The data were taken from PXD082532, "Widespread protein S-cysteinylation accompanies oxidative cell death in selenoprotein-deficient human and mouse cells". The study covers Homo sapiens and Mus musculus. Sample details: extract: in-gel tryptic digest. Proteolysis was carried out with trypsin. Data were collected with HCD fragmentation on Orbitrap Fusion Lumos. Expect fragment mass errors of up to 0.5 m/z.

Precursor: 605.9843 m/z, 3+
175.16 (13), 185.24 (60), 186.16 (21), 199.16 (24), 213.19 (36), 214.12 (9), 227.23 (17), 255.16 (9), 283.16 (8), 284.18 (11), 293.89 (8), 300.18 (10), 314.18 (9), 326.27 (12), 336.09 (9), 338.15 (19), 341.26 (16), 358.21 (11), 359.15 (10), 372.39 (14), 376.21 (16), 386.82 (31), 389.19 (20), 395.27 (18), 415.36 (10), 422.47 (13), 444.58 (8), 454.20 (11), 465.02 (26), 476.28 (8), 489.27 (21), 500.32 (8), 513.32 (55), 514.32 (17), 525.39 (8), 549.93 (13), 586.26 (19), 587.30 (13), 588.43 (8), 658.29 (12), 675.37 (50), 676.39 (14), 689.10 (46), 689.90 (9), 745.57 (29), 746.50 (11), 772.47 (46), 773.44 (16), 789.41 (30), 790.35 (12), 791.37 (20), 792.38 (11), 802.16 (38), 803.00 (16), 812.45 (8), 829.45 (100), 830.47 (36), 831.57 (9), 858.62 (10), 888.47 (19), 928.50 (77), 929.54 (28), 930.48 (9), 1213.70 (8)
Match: (+42.01)-QFASQANVVGPWIQTK
ID confidence: 0.90
Other candidates: none
Chemical formula: C83H126N22O24 | Calculated monoisotopic mass: 1814.9315 Da | Precursor error: -0.3 ppm | Bond coverage: 9 of 15
Explained peaks: b2-H2O 300.18 | y5++ or b6++ 338.15 | y3-H2O 358.21 | y3 376.21 | y6++ 386.82 | b3 389.19 | y7++ 415.36 | b8++ 444.58 | y8++ 465.02 | b4 476.28 | y4 489.27 | b5-H2O 586.26 | b6-NH3 or y5-NH3 658.29 | y5 675.37 | y5 isotope 676.39 | y6 772.47 | y6 isotope 773.44 | b7 789.41 | b7 isotope 790.35 | y7-NH3 812.45 | y7 829.45 | y7 isotope 830.47 | b8 888.47 | y8 928.50 | y8 isotope 929.54